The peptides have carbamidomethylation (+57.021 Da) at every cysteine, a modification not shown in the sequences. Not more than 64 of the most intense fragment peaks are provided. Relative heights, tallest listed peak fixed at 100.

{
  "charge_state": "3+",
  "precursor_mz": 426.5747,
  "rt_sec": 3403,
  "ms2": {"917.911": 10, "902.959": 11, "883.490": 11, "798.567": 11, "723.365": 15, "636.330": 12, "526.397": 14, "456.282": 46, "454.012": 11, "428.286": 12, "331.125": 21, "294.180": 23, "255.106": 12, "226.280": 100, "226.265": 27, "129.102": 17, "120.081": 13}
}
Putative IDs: {"KLDVVSNEVFK": "fairly high"}
PTMs: none
Molecular formula: C58H96N14O18
Mass error: -0.3 ppm
Share of listed intensity explained: 44%
Bond coverage: 4 of 10
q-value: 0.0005
Source protein: fructose-bisphosphatase (CHLRE_12g510650v5, A8IKQ0)
Organism: Chlamydomonas reinhardtii
Stretches of unproven order: K1-V4, N7-V9, F10-K11
Fragment matches:
mz,ion
120.081,imm(F)
129.102,y1-18
294.180,y2
331.125,SNE internal
428.286,a4
456.282,b4
636.330,y5
723.365,y6

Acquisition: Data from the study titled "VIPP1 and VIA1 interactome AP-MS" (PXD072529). Species in the dataset: Synechocystis sp. PCC 6803 and Chlamydomonas reinhardtii. Recorded for this sample: extract: co-immunoprecipitation eluate, in-gel trypsin digest. For digestion, trypsin was used. Which fragmentation method? HCD.